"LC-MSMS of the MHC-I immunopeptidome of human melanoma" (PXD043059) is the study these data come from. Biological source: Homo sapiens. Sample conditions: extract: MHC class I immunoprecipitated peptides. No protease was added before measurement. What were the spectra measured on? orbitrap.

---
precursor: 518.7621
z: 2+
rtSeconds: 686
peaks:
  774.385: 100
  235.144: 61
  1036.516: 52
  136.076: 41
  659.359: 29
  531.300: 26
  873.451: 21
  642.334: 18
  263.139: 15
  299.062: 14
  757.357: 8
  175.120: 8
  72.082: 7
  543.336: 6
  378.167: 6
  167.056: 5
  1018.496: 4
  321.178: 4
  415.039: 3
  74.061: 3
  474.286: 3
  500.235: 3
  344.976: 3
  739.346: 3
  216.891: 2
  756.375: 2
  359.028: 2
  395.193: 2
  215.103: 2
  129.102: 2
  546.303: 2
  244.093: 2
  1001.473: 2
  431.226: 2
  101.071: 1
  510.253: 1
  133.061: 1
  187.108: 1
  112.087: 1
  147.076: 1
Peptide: YVDQGGNKR - 0.99
Modified residues: none
Precursor error: -0.1 ppm
Bond coverage: 5 of 8
Protein: Ribonucleoside-diphosphate reductase large subunit (RRM1, P23921)
Neutral mass: 1035.510 Da
Order not fixed by the main ion series: G5-K8
Peak identities: 175.120 y1, 531.300 y5, 659.359 y6, 774.385 y7, 873.451 y8, 263.139 b2, 378.167 b3, 642.334 y6-NH3, 756.375 y7-H2O, 757.357 y7-NH3, 235.144 a2, 510.253 parent-NH3^2, 1036.516 parent, 187.108 int VD-CO, 215.103 int VD, 244.093 int DQ, 72.082 immonium V, 101.071 immonium Q, 112.087 immonium R-NH3, 136.076 immonium Y